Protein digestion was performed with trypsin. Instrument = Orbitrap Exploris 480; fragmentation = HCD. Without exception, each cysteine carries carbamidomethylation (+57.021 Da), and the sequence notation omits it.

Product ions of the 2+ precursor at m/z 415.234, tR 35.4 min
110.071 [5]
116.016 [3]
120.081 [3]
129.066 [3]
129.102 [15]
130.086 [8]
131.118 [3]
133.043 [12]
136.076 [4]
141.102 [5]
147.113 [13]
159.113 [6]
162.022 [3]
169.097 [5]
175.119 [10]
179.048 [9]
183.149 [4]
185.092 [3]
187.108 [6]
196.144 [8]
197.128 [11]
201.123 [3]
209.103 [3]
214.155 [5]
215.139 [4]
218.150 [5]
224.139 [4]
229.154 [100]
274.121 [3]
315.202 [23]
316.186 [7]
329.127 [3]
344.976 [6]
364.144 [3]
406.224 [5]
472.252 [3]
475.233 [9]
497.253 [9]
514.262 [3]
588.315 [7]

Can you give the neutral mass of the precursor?
828.453 Da = 2 × (m/z − 1.00728).

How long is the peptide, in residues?
Residues: 7.

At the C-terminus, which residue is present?
K, lysine.

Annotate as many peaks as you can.
129.102 y1-H2O | 130.086 y1-NH3 | 133.043 Imm-C(cam) | 147.113 y1 | 201.123 y2-NH3 | 214.155 a2 | 218.150 y2 | 224.139 b2-H2O | 315.202 y3 | 329.127 internal CPA | 406.224 precursor-H2O^2+ | 475.233 y4 | 497.253 b4-H2O | 588.315 y5

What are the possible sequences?
QLLCPAK
Match confidence: very strong

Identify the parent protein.
Sodium- and chloride-dependent GABA transporter 2 (SLC6A13, A5PJX7), residues 566 to 572.

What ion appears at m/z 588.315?
m/z 588.315 corresponds to y5, i.e. the last 5 residues (LCPAK), charge 1+.

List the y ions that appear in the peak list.
y1, y2, y3, y4 and y5.